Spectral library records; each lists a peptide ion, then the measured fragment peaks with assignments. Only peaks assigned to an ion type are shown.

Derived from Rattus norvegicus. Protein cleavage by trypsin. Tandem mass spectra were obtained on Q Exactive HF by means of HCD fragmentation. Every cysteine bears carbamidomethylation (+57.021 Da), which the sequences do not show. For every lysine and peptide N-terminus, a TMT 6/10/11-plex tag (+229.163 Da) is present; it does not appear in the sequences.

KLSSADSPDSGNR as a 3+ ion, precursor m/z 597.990
  112.087; 6 <immonium R-NH3>
  158.093; 8 <y(1)-NH3>
  175.120; 30 <y(1)>
  230.171; 44 <intact tag>
  294.218; 10 <b(1)^2+>
  350.760; 10 <b(2)^2+>
  394.276; 13 <b(3)^2+>
  416.191; 8 <y(4)-NH3>
  433.216; 100 <y(4)>
  437.790; 8 <b(4)^2+>
  473.313; 7 <b(5)^2+>
  530.824; 94 <b(6)^2+>
  574.340; 21 <b(7)^2+>
  591.989; 23 <precursor-H2O^3+>
  645.295; 13 <y(6)>
  680.381; 53 <b(9)^2+>
  723.892; 7 <b(10)^2+>
  732.327; 38 <y(7)>
  1092.450; 7 <y(11)>
Confidence in the match: 0.90

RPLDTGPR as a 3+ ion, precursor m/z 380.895
  112.087; 36 <immonium R-NH3>
  158.092; 22 <y(1)-NH3>
  175.119; 100 <y(1)>
  193.639; 16 <b(1)^2+>
  230.171; 89 <intact tag>
  233.652; 10 <b(2)-NH3^2+>
  255.146; 42 <y(2)-NH3>
  272.171; 15 <y(2)>
  329.194; 25 <y(3)>
  356.222; 65 <b(4)^2+>
  374.893; 10 <precursor-H2O^3+>
  430.241; 98 <y(4)>
  545.268; 32 <y(5)>
  579.379; 13 <b(3)-NH3>
  755.408; 16 <y(7)>
Confidence in the match: 0.99